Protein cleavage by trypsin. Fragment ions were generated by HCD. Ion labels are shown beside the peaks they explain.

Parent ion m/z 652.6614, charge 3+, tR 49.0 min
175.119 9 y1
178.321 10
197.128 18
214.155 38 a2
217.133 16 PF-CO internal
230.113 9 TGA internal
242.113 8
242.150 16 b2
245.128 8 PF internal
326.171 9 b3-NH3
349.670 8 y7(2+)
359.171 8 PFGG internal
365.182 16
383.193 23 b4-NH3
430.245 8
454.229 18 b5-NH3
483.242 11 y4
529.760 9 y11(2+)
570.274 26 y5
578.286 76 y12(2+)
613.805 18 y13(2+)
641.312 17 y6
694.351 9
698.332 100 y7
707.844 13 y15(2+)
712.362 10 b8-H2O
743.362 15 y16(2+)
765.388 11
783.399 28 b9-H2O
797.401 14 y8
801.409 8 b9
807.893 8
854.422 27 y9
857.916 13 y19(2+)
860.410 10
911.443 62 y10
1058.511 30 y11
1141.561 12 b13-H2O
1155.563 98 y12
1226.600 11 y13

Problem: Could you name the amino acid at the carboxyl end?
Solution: That is arginine (R).

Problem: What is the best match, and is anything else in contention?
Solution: QLTGAASTAPFGGVGASGNHR
Match confidence: confident

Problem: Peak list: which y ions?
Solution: y1, y4, y5, y6, y7, y8, y9, y10, y11, y12, y13, y15, y16 and y19.